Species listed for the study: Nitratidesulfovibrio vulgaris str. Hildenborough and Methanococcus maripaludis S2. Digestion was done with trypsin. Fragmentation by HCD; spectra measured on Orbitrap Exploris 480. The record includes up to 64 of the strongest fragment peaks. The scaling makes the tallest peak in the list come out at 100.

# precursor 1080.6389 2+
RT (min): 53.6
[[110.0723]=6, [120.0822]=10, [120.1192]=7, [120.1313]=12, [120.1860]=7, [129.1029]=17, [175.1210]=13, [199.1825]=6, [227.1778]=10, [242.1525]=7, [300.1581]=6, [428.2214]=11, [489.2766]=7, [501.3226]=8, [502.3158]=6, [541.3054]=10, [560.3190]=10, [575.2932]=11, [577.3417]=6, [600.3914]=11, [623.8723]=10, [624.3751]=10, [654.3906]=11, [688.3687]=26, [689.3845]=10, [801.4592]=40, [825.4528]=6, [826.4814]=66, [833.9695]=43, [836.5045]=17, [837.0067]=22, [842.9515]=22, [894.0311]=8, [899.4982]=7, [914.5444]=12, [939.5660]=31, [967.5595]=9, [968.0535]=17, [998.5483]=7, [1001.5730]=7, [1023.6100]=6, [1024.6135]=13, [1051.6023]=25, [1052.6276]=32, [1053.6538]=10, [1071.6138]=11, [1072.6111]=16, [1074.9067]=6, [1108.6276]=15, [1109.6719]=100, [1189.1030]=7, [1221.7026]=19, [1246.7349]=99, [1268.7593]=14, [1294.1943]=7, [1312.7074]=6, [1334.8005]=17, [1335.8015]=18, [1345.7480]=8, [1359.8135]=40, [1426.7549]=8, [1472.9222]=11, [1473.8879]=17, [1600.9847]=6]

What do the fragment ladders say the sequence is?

Precursor m/z 1080.6389, charge 2+, neutral mass 2159.263 Da.

y series, read from the C-terminus, beginning at water plus a proton (19.018):
y1 175.1210: +156.1032 = R
y(n) 501.3226: +326.2016 = a gap, not read here
y(n) 600.3914: +99.0688 = V
y(n) 826.4814: +226.0900 = possibly E + P
y(n) 939.5660: +113.0846 = L/I
y(n) 1109.6719: +170.1059 = possibly A + V, or G + L/I
y(n) 1246.7349: +137.0630 = H
y(n) 1359.8135: +113.0786 = L/I
Delta mass, final y ion to intact peptide (MH+): 800.46 = a gap, not read here

b ladder, read from the N-terminal end, beginning with a proton (1.007):
b2 227.1778: +226.1705 = tentatively L/I + L/I
b4 489.2766: +262.0988 = possibly D + F, or M + M
b5 560.3190: +71.0424 = A
b6 688.3687: +128.0497 = Q
b7 801.4592: +113.0905 = L/I
b8 914.5444: +113.0852 = L/I
b9 1051.6023: +137.0579 = H
b10 1108.6276: +57.0253 = G
b11 1221.7026: +113.0750 = L/I
b12 1334.8005: +113.0979 = L/I

Putting the steps together: <226.1705><262.0988>AQLLHGLL<226.0900>V<326.2016>R. This is not a full sequence. Read L as L or I.

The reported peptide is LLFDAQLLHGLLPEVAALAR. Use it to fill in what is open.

- LL: calculated 226.168, observed 226.1705
- FD: calculated 262.095, observed 262.0988
- PE: calculated 226.095, observed 226.0900
- AALA: calculated 326.195, observed 326.2016
Total: 2159.247 Da calculated, 2159.263 Da from the precursor.

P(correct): 0.99
Explained peaks: 175.1210 [y1], 501.3226 [y5], 600.3914 [y6], 826.4814 [y8], 939.5660 [y9], 1109.6719 [y11], 1246.7349 [y12], 623.8723 [y12^2], 1359.8135 [y13], 1472.9222 [y14], 1600.9847 [y15], 836.5045 [y16^2], 894.0311 [y17^2], 967.5595 [y18^2], 227.1778 [b2], 489.2766 [b4], 560.3190 [b5], 688.3687 [b6], 801.4592 [b7], 914.5444 [b8], 1051.6023 [b9], 1108.6276 [b10], 1221.7026 [b11], 1334.8005 [b12], 199.1825 [a2], 1023.6100 [a9], 1071.6138 [prec-H2O^2], 242.1525 [QL internal], 300.1581 [EVA internal], 428.2214 [DAQL internal], 110.0723 [imm. H], 120.0822 [imm. F], 624.3751 [y12^2 iso1], 837.0067 [y16^2 iso1], 968.0535 [y18^2 iso1], 1335.8015 [b12 iso1]